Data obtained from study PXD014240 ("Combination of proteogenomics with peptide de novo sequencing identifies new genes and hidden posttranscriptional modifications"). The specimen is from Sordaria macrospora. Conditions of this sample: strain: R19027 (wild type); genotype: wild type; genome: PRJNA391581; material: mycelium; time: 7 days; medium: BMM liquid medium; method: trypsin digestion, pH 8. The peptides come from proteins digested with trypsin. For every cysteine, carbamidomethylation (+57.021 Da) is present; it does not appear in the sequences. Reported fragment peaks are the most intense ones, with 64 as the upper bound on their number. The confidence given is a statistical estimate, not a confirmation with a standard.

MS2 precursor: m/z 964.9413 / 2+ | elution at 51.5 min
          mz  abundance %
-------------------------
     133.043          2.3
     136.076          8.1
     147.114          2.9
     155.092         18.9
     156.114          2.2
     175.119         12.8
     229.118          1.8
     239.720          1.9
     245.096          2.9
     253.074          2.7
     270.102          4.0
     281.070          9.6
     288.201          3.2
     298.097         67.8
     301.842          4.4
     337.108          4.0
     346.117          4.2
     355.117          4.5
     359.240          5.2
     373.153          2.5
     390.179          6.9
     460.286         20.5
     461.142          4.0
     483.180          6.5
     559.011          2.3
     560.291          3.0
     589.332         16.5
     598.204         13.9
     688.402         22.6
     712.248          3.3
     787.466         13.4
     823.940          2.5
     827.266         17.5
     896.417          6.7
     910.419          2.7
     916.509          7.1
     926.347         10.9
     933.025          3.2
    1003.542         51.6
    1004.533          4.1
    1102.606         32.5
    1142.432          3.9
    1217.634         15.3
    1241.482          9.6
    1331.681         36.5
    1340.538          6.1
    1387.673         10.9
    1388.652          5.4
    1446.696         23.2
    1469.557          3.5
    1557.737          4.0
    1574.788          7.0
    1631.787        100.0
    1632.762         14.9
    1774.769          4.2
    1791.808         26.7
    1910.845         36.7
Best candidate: HCGQDNDVSEVVETALR
Estimated probability: 99%
PTMs: only the fixed ones
Monoisotopic mass: 1927.8694 Da
Mass error: -0.7 ppm
Protein's organism: Sordaria macrospora
Fragment assignments: 133.043 -> imm(C(cam)), 175.119 -> y1, 229.118 -> int EV, 270.102 -> a2, 288.201 -> y2, 298.097 -> b2, 337.108 -> b3-H2O, 346.117 -> int CGQ, 355.117 -> b3, 359.240 -> y3, 460.286 -> y4, 461.142 -> int CGQD, 483.180 -> b4, 589.332 -> y5, 598.204 -> b5, 688.402 -> y6, 712.248 -> b6, 787.466 -> y7, 827.266 -> b7, 896.417 -> y16++, 916.509 -> y8, 926.347 -> b8, 1003.542 -> y9, 1102.606 -> y10, 1142.432 -> b10, 1217.634 -> y11, 1241.482 -> b11, 1331.681 -> y12, 1340.538 -> b12, 1446.696 -> y13, 1557.737 -> y14-NH3, 1574.788 -> y14, 1631.787 -> y15, 1774.769 -> y16-NH3, 1791.808 -> y16